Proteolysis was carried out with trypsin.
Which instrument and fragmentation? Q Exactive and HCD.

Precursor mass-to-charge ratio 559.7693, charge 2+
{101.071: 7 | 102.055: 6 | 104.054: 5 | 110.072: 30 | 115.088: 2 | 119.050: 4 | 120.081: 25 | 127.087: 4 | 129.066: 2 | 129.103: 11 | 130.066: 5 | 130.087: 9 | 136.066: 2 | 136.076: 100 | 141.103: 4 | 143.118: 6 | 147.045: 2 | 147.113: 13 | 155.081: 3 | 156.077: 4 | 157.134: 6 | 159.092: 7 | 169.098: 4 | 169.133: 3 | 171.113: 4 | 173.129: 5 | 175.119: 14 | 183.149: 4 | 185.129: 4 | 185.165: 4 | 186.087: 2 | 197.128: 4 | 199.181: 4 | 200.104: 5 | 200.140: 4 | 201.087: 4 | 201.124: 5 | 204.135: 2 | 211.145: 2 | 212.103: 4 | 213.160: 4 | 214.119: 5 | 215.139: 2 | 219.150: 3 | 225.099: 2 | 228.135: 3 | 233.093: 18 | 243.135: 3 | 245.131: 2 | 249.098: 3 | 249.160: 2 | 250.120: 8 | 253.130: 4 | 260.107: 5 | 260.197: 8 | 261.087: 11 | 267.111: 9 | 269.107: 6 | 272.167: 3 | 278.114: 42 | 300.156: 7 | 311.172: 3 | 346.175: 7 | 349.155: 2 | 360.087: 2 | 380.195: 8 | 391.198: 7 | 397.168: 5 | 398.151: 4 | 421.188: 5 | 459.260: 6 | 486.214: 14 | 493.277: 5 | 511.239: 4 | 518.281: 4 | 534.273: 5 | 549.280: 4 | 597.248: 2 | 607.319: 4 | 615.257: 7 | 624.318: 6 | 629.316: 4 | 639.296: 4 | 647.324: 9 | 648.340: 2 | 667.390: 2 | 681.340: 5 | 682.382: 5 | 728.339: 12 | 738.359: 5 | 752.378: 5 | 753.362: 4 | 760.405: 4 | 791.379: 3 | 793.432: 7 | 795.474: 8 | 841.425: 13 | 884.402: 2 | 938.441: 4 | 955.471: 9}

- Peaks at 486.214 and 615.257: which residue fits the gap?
  Observed difference: 129.043. Matching residue: glutamate (E). Residue mass: 129.043.

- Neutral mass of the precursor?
  Neutral mass = 2 × (m/z − 1.00728) = 1117.524 Da.

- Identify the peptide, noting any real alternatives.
  YNLLEHMQA - 0.99

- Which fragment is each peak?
  101.071 Imm-Q, 102.055 Imm-E, 104.054 Imm-M, 110.072 Imm-H, 136.076 Imm-Y, 200.104 y2-H2O, 200.140 int(NL-CO), 201.087 y2-NH3, 215.139 int(LE-CO), 228.135 int(NL), 243.135 int(LE), 249.098 int(EH-H2O), 250.120 a2, 260.107 int(MQ), 261.087 b2-NH3, 267.111 int(EH), 269.107 int(HM), 278.114 b2, 349.155 y3, 380.195 int(LEH), 391.198 b3, 397.168 int(HMQ), 398.151 int(EHM), 486.214 y4, 493.277 int(LLEH), 597.248 y5-H2O, 615.257 y5, 728.339 y6, 752.378 b6-H2O, 753.362 b6-NH3, 841.425 y7, 884.402 b7-NH3, 938.441 y8-NH3, 955.471 y8

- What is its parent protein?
  Tubulin gamma complex component 3 (TUBGCP3, A0A8V0YDA9, Gallus gallus), residues 653 to 661.